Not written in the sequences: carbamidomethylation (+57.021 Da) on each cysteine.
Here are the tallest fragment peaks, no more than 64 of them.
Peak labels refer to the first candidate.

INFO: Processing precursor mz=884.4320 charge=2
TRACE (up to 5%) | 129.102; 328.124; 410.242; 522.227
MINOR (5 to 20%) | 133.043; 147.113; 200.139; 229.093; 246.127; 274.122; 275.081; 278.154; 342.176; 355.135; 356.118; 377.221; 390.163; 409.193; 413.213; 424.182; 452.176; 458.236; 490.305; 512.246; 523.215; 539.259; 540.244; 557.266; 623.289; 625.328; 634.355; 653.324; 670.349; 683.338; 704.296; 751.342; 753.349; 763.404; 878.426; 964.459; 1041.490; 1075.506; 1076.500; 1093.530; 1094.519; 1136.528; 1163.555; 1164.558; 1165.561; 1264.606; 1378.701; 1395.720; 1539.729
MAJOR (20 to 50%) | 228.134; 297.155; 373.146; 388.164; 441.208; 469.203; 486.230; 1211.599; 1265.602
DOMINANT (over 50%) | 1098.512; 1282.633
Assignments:
147.113: y1 +K
377.221: y3 +MV
490.305: y4 +I
634.355: y6 +GS
763.404: y7 +E
878.426: y8 +D
1041.490: y9 +Y
1098.512: y10 +G
1211.599: y11 +L
1282.633: y12 +A
1395.720: y13 +I
373.146: b4
486.230: b5 +I
557.266: b6 +A
670.349: b7 +L
129.102: y1-H2O
512.246: y9-H2O++
1265.602: y12-NH3
1378.701: y13-NH3
355.135: b4-H2O
356.118: b4-NH3
469.203: b5-NH3
539.259: b6-H2O
540.244: b6-NH3
653.324: b7-NH3
458.236: a5
200.139: NI-CO internal
228.134: NI internal
229.093: NN internal
342.176: NNI internal
413.213: NNIA internal
ID: GSNNIALGYDEGSIMVK, probability 99%
Monoisotopic mass: 1766.8509 Da; Mass error: -0.8 ppm; Intensity explained: 65%; Bonds covered: 11 of 16; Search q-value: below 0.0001; Source protein: Coatomer subunit beta' (NEZAVI_LOCUS5957, A0A9P0ML86); Position in protein: 282-298

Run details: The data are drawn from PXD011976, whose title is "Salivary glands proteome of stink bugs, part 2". Biological source: Nezara viridula. Sample conditions: material: salivary glands; sex and stage: mature female; extract: soluble protein extract, trypsin digest. The enzyme used for digestion was trypsin. Mass spectrometer used: Q Exactive Plus.